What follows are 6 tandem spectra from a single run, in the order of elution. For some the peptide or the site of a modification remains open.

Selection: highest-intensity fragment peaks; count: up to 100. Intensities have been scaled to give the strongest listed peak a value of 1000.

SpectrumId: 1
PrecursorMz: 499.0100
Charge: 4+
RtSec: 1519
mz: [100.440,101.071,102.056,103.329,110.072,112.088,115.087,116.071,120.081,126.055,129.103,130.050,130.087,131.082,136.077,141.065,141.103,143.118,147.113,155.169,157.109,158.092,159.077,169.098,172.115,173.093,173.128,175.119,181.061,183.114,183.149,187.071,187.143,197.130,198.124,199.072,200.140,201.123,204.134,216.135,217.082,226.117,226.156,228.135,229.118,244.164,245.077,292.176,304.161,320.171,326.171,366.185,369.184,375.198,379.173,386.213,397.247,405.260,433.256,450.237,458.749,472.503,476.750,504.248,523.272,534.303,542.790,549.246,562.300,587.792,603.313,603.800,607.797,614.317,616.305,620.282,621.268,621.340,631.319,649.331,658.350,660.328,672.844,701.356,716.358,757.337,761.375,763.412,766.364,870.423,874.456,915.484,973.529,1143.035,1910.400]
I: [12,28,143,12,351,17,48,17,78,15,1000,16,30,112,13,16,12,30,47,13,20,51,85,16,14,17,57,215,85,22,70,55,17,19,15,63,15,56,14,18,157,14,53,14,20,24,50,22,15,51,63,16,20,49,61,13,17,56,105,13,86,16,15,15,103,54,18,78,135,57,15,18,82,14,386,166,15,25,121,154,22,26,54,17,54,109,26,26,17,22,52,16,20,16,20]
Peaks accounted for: y1 +R = 175.119 | y2 +E = 304.161 | y3 +A = 375.198 | y4 +E = 504.248 | y7²⁺ +QRK = 458.749 | y8²⁺ +E = 523.272 | y9²⁺ +E = 587.792 | y10²⁺ +G = 616.305 | y11²⁺ +L = 672.844 | y12²⁺ +S = 716.358 | b2 +RY = 320.171 | b3 +L = 433.256 | b4 +E = 562.300 | b5 +S = 649.331 | y1-H2O = 157.109 | y1-NH3 = 158.092 | y5-H2O = 614.317 | y6-NH3²⁺ = 386.213 | y7-NH3²⁺ = 450.237 | y10-NH3²⁺ = 607.797 | b5-H2O = 631.319 | a2 = 292.176 | a3 = 405.260 | a4 = 534.303 | imm Q = 101.071 | imm E = 102.056 | imm R-NH3 = 112.088 | imm Y = 136.077
Proposed sequence: RYLESLGEEQRKEAER
Confidence: confident, 99%
Close rivals: n/a

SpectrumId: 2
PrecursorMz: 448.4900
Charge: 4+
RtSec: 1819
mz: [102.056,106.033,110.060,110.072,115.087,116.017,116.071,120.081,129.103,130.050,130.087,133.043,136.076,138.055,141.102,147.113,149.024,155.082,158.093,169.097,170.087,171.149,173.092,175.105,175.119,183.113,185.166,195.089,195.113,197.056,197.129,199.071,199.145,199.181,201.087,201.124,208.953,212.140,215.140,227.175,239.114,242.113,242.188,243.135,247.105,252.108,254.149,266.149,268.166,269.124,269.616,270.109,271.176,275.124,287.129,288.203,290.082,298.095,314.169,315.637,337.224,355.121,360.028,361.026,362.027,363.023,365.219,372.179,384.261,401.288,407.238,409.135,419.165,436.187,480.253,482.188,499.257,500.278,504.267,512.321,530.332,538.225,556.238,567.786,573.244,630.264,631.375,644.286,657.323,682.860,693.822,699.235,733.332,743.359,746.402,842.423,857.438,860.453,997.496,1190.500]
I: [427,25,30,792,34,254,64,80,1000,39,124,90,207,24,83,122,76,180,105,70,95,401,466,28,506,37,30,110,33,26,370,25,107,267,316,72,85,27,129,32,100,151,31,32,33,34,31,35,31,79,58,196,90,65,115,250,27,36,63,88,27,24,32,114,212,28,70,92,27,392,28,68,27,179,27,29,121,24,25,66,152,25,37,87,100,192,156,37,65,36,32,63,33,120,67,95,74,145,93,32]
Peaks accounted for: y1 +R = 175.119 | y2 +I = 288.203 | y3 +L = 401.288 | y4 +E = 530.332 | y5 +T = 631.375 | y6 +D = 746.402 | y7 +N = 860.453 | y8 +H = 997.496 | y8²⁺ = 499.257 | y9²⁺ +H = 567.786 | b2 +AE = 201.087 | b3 +L = 314.169 | y1-NH3 = 158.093 | y2-NH3 = 271.176 | y3-NH3 = 384.261 | y4-H2O = 512.321 | y7-H2O = 842.423 | b13-NH3²⁺ = 743.359 | a2 = 173.092 | internal KTHH = 504.267 | imm E = 102.056 | imm H = 110.072
Proposed sequence: AELIKTHHNDTELIR with an M+1 precursor
Confidence: fairly confident, 90%
Close rivals: n/a

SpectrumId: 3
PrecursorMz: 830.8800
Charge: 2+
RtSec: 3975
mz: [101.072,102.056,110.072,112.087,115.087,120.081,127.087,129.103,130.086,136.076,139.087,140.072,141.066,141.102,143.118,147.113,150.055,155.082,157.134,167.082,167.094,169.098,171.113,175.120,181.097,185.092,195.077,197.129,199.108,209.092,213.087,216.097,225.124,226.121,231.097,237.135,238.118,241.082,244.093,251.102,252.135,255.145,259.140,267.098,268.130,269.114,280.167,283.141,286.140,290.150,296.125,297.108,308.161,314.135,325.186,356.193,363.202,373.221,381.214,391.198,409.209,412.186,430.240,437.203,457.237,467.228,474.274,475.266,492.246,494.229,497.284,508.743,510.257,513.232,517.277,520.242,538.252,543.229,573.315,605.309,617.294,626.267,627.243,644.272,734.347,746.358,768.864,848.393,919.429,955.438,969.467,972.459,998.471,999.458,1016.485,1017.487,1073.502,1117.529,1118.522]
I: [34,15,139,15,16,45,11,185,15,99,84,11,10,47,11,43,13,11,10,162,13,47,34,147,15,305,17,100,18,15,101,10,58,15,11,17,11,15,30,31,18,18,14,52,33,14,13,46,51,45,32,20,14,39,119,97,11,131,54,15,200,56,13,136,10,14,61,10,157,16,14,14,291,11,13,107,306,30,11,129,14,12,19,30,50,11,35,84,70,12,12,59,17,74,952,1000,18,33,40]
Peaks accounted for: y1 +R = 175.120 | y3 +PT = 373.221 | y4 +T = 474.274 | y5 +M = 605.309 | y6 +E = 734.347 | y7 +N = 848.393 | y8 +A = 919.429 | y9 +P = 1016.485 | y9²⁺ = 508.743 | y10 +T = 1117.529 | y2-NH3 = 259.140 | y3-NH3 = 356.193 | y4-NH3 = 457.237 | y9-H2O = 998.471 | y9-NH3 = 999.458 | internal PAN = 283.141 | internal PANE = 412.186 | internal PANEMT = 644.272 | imm Q = 101.072 | imm E = 102.056 | imm R-NH3 = 112.087 | y9 13C = 1017.487
Proposed sequence: [Acetyl]-QLMETPANEMTPTR
Confidence: fairly confident, 90%
Close rivals: n/a

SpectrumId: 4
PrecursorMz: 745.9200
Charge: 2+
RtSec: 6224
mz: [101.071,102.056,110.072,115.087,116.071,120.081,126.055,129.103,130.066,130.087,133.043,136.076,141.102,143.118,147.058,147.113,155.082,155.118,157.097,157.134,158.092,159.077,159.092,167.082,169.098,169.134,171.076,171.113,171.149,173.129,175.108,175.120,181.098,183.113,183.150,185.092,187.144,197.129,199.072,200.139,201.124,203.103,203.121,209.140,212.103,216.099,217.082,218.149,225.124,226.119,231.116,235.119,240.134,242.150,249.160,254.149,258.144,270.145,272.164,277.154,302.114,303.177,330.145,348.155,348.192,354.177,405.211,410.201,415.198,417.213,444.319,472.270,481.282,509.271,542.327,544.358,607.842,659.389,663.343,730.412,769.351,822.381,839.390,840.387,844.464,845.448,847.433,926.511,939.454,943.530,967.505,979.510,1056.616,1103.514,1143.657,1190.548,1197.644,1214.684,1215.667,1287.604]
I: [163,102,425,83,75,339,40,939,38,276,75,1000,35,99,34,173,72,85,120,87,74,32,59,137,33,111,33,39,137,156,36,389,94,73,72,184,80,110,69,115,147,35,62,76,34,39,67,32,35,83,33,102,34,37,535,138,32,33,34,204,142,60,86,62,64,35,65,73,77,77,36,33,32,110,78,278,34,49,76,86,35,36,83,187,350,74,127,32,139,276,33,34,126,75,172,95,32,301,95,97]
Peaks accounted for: y1 +R = 175.120 | y3 +AG = 303.177 | y5 +KL = 544.358 | y6 +D = 659.389 | y7 +A = 730.412 | y8 +N = 844.464 | y9 +V = 943.530 | y9²⁺ = 472.270 | y10 +L = 1056.616 | y11 +S = 1143.657 | y12 +A = 1214.684 | y12²⁺ = 607.842 | b2 +YI = 277.154 | b3 +A = 348.192 | y1-NH3 = 158.092 | y9-NH3 = 926.511 | y12-NH3 = 1197.644 | b4-H2O = 417.213 | a2 = 249.160 | internal LAG = 242.150 | imm Y = 136.076
Proposed sequence: YIASLVNADKLAGR
Confidence: confident, 99%
Close rivals: n/a

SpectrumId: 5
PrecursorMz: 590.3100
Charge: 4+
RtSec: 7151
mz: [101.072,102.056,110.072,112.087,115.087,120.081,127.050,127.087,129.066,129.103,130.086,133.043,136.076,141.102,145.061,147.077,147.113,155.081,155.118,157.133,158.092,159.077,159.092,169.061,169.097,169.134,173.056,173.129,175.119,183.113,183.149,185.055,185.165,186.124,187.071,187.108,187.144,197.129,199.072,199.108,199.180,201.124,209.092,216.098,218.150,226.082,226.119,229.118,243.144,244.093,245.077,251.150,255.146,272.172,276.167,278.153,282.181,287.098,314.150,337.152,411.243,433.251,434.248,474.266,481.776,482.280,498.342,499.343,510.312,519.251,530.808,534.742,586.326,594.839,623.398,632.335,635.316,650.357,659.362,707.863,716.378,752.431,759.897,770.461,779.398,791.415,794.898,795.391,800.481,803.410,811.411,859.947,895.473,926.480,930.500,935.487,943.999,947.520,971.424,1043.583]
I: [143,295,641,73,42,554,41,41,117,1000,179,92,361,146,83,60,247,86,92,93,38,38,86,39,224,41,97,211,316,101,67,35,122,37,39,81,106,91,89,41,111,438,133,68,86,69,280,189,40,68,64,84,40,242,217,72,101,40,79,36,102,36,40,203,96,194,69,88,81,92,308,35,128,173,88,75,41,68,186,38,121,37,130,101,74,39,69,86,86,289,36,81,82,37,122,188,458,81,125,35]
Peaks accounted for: y1 +R = 175.119 | y2 +P = 272.172 | y7 = 947.520 | y7²⁺ = 474.266 | y8²⁺ +L = 530.808 | y9²⁺ +Q = 594.839 | y10²⁺ +E = 659.362 | y11²⁺ +N = 716.378 | y12²⁺ +S = 759.897 | y13²⁺ +S = 803.410 | y14²⁺ +L = 859.947 | y15²⁺ +A = 895.473 | y16²⁺ +P = 943.999 | b2 +VE = 229.118 | y1-NH3 = 158.092 | y2-NH3 = 255.146 | y3-NH3 = 411.243 | y4-NH3 = 510.312 | y5-NH3 = 623.398 | y6-NH3 = 770.461 | y7-NH3 = 930.500 | y8-NH3 = 1043.583 | y9-NH3²⁺ = 586.326 | y10-H2O²⁺ = 650.357 | y11-NH3²⁺ = 707.863 | y13-NH3²⁺ = 794.898 | y16-NH3²⁺ = 935.487 | a2 = 201.124 | internal PAL = 282.181 | imm Q = 101.072 | imm E = 102.056 | imm R-NH3 = 112.087 | imm F = 120.081 | imm C(cam) = 133.043
Proposed sequence: VEN[Deamidated]KPALSSNEQLC[Carbamidomethyl]FLVRPR
Confidence: leaning, 70%
Close rivals: VENKPALSSNEQLC[Carbamidomethyl]FLVRPR with an M+1 precursor [doubtful, 30%]
A deamidated peptide is hard to tell from a heavier isotope of the unmodified one.

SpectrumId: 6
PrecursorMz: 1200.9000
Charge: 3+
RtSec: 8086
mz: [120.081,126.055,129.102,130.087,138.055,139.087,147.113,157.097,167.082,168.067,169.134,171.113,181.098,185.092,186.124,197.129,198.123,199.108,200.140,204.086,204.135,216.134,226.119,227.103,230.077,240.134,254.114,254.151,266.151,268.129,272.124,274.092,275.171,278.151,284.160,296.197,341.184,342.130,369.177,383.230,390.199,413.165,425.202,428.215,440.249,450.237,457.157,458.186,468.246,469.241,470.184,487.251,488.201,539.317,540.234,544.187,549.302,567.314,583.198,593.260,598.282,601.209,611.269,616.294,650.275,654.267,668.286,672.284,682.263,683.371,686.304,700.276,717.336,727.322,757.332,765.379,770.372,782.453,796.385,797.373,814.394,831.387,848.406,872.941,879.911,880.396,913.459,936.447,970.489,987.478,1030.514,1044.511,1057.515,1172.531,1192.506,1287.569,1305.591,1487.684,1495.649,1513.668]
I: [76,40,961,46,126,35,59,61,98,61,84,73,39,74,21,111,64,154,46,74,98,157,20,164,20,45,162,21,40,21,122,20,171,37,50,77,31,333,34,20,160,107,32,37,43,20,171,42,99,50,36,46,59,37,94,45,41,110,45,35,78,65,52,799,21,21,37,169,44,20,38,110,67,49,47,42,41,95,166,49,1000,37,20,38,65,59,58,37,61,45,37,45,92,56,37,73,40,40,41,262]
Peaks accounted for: y1 +K = 147.113 | y2 +G = 204.135 | y3 +A = 275.171 | y4 +D = 390.199 | y6 +PE = 616.294 | y7 +T = 717.336 | y8 +P = 814.394 | y9 +V = 913.459 | y10 +G = 970.489 | y11 +S = 1057.515 | y12 +D = 1172.531 | y13 +D = 1287.569 | y15 +PE = 1513.668 | y15²⁺ = 757.332 | b2 +SK = 216.134 | b3²⁺ +P = 157.097 | b5 +SS = 487.251 | b7 +PV = 683.371 | b16²⁺ = 872.941 | b18²⁺ +DN = 987.478 | y1-H2O = 129.102 | y1-NH3 = 130.087 | y2-H2O = 186.124 | y6-H2O = 598.282 | y8-H2O = 796.385 | y8-NH3 = 797.373 | y15-H2O = 1495.649 | b2-H2O = 198.123 | b2-NH3 = 199.108 | b5-H2O = 469.241 | internal PS-H2O = 167.082 | internal PV-CO = 169.134 | internal PS = 185.092 | internal PV = 197.129 | internal PE = 227.103 | internal DN = 230.077 | internal PSS-H2O = 254.114 | internal GVP = 254.151 | internal SPV-H2O = 266.151 | internal PSS = 272.124 | internal SPV = 284.160 | internal PVV = 296.197 | internal SGVP = 341.184 | internal PED = 342.130 | internal PSSP = 369.177 | internal SPVV = 383.230 | internal PEDA = 413.165 | internal PTPE = 425.202 | internal PEDD = 457.157 | internal NLDD = 458.186 | internal PSSPV = 468.246 | internal PTPED = 540.234 | internal PEDDS = 544.187 | internal PSSPVV = 567.314 | internal PEDDSG = 601.209 | internal PTPEDA = 611.269 | imm F = 120.081
Proposed sequence: SKPSSPVVSEKEFNLDDNIPEDDSGVPTPEDAGK with an M+1 precursor
Confidence: leaning, 70%
Close rivals: SKPSSPVVSEKEFNLDDN[Deamidated]IPEDDSGVPTPEDAGK [doubtful, 15%]
A deamidated peptide is hard to tell from a heavier isotope of the unmodified one.

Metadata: The sample was obtained from Homo sapiens. Primary human peripheral blood mononuclear cells were activated inflammatorily, and some were further treated with dexamethasone to study proteome changes caused by inflammation and counter-regulation by the drug. This dataset holds the cytoplasmic protein fractions of stimulated cells from three donors, each measured in several parts with duplicate injections. Conditions of this sample: material: peripheral blood mononuclear cells; treatment: inflammatory stimulation; extract: cytoplasmic protein fraction; method: Q Exactive, shotgun LC-MS/MS. Digestion of the proteins employed trypsin. Peptides were fragmented with HCD.